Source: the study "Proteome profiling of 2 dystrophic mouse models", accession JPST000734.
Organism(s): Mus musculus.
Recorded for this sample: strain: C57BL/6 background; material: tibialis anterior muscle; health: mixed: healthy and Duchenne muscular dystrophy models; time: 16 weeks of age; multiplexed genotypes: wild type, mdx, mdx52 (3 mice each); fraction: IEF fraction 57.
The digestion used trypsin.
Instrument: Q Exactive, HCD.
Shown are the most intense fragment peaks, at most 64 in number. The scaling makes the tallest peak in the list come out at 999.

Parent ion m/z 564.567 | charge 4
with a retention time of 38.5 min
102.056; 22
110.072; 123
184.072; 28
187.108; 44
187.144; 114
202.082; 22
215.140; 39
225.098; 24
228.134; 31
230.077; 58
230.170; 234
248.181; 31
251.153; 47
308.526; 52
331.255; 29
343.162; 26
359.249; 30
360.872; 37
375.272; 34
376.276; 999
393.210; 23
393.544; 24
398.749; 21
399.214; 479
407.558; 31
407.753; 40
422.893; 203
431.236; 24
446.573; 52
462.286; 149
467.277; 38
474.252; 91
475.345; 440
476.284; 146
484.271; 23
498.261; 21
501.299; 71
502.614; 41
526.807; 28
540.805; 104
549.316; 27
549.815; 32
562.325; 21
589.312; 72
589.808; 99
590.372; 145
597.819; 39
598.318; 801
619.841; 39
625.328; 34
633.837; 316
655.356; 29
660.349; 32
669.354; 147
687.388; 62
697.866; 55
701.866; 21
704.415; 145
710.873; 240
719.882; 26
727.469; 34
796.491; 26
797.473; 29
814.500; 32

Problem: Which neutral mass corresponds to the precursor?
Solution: 2254.239 Da; that is (m/z − 1.00728) times 4.

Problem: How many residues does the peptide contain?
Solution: 16 residues.

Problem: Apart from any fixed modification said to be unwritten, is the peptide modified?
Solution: Yes, a TMT 6/10/11-plex tag on the N-terminus and a TMT 6/10/11-plex tag on K16.

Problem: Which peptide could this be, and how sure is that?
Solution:
1) (tmt)-RDLLSHEDAATLNDVK(tmt), probability 99%

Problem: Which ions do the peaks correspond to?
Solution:
102.056	immonium E
110.072	immonium H
187.144	TL-CO internal
202.082	ND-CO internal
215.140	TL internal
225.098	SH internal
228.134	LN internal
230.077	ND internal
230.170	cleaved tag
251.153	b(2) 2+
343.162	LND internal
359.249	y(1)-NH3
360.872	b(7) 3+
376.276	y(1)
398.749	b(5)-H2O 2+
399.214	b(8) 3+
407.753	b(5) 2+
422.893	b(9) 3+
446.573	b(10) 3+
467.277	b(6)-H2O 2+
475.345	y(2)
476.284	b(6) 2+
484.271	b(2)-NH3
501.299	b(2)
540.805	b(7) 2+
589.312	b(8)-H2O 2+
589.808	b(8)-NH3 2+
590.372	y(3)
598.318	b(8) 2+
625.328	b(9)-NH3 2+
633.837	b(9) 2+
660.349	b(10)-H2O 2+
669.354	b(10) 2+
687.388	y(4)-NH3
704.415	y(4)
710.873	b(11)-H2O 2+
719.882	b(11) 2+
727.469	b(4)
796.491	b(5)-H2O
797.473	b(5)-NH3
814.500	b(5)